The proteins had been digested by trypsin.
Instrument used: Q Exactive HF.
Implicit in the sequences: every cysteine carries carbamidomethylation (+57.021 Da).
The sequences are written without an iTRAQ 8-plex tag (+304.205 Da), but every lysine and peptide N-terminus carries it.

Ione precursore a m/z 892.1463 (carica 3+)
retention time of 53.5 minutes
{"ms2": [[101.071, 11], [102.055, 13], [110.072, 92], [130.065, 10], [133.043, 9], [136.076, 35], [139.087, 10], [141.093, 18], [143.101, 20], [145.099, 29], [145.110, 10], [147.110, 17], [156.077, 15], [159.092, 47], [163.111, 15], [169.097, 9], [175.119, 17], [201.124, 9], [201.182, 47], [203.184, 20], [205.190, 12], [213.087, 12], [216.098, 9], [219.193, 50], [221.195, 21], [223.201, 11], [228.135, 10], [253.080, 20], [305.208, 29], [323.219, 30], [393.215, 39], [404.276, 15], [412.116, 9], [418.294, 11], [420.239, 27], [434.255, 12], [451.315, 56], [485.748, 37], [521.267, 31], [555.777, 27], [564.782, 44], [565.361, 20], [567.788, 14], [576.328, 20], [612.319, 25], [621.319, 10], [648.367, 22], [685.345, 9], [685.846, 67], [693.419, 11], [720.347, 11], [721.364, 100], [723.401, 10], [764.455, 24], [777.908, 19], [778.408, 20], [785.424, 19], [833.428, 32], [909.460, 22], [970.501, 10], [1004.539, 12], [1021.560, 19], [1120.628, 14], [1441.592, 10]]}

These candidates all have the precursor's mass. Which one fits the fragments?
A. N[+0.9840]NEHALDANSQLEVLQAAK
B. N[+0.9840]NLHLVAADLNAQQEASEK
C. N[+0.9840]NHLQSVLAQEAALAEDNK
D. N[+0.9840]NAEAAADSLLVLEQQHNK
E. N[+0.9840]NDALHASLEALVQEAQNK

E, that is, N[+0.9840]NDALHASLEALVQEAQNK. Matched b and y ions by option: 2 for A, 3 for B, 3 for C, 3 for D and 16 for E.

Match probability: 0.98
Assignments:
101.071: Imm-Q
102.055: Imm-E
110.072: Imm-H
201.124: int. SL
228.135: int. VQ
420.239: b1+
451.315: y1+
485.748: b6++
521.267: b7++
555.777: b8-H2O++
564.782: b8++
565.361: y2+
612.319: b9-H2O++
621.319: b9++
685.846: b10++
693.419: y3+
720.347: b4+
721.364: b11++
764.455: y4+
777.908: b12++
778.408: b12++ iso1
833.428: b5+
1004.539: y6-NH3+
1021.560: y6+
1120.628: y7+